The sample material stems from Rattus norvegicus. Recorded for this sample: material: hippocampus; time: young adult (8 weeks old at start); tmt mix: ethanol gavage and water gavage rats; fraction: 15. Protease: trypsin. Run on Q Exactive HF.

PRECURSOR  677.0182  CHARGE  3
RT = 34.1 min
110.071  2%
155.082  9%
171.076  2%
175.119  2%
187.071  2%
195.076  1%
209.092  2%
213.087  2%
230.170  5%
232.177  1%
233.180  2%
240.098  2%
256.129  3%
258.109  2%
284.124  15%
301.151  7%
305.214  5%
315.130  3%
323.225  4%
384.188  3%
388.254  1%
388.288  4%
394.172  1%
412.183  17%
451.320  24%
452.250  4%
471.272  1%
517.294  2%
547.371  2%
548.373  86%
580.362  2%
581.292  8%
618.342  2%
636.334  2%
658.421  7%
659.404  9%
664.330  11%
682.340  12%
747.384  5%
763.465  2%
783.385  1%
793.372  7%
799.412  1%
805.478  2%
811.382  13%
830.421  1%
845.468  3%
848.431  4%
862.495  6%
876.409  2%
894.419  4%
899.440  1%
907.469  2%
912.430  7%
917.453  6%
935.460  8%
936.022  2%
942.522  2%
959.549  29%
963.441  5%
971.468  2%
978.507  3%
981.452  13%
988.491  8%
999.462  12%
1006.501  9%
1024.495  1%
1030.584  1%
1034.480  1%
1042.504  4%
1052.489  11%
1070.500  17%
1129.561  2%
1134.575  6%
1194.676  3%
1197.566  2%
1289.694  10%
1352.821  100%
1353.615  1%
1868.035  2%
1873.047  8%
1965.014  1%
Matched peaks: y1 at 451.320 | y2 at 548.373 | y4 at 805.478 | y5 at 862.495 | y6 at 959.549 | y7 at 1030.584 | b1 at 452.250 | b2 at 581.292 | b3 at 682.340 | b4 at 811.382 | b5 at 912.430 | b6 at 999.462 | b7 at 1070.500 | b10 at 1353.615 | y3-H2O at 658.421 | y3-NH3 at 659.404 | y5-NH3 at 845.468 | y6-NH3 at 942.522 | y6-H2O^2+ at 471.272 | b2-CH4SO at 517.294 | b3-CH4SO at 618.342 | b3-H2O at 664.330 | b4-CH4SO at 747.384 | b4-H2O at 793.372 | b5-CH4SO at 848.431 | b5-H2O at 894.419 | b6-CH4SO at 935.460 | b6-H2O at 981.452 | b7-CH4SO at 1006.501 | b7-H2O at 1052.489 | a4 at 783.385 | a6 at 971.468 | a7 at 1042.504 | internal PG at 155.082 | internal GE at 187.071 | internal EQ-H2O at 240.098 | internal SAP at 256.129 | internal EQ at 258.109 | internal PGE at 284.124 | internal GEQ at 315.130 | internal PGEQ at 412.183 | tag ion at 305.214
ID: (tmtpro)-M(ox)ETETSAPGEQPK(tmtpro) (prob. 99%)
Modifications: a TMTpro tag on the N-terminus, oxidation on M1 and a TMTpro tag on K13; Monoisotopic mass: 2028.0331 Da; Explained intensity: 64%